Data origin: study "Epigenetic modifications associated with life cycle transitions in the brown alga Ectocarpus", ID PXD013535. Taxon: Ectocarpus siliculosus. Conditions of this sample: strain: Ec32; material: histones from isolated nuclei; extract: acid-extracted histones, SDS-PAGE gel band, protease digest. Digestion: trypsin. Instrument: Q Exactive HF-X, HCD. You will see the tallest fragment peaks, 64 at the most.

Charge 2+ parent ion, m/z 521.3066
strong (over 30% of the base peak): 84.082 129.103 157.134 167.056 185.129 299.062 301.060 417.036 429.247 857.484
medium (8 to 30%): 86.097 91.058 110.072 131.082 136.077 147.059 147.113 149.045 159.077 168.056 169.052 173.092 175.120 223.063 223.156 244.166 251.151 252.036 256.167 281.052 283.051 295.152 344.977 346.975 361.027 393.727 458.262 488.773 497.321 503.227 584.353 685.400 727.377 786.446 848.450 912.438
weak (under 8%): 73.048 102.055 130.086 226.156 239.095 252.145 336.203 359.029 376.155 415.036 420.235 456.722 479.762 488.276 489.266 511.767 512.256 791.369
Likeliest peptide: AIATTSPKPR, 99%
Explained intensity: 31%
Backbone bonds with an ion: 6 of 9
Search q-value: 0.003
Protein: Haloacid dehalogenase-like hydrolase (Esi_0080_0016, D7G792)
Precursor neutral mass: 1040.599 Da
Termini: one end was not made by the enzyme
Order not fixed by the main ion series: A1-I2, P7-P9
Ions assigned: 175.120 -> y1; 497.321 -> y4; 584.353 -> y5; 685.400 -> y6; 786.446 -> y7; 393.727 -> y7 2+; 857.484 -> y8; 429.247 -> y8 2+; 185.129 -> b2; 256.167 -> b3; 458.262 -> b5; 157.134 -> a2; 84.082 -> immonium K-NH3; 86.097 -> immonium L/I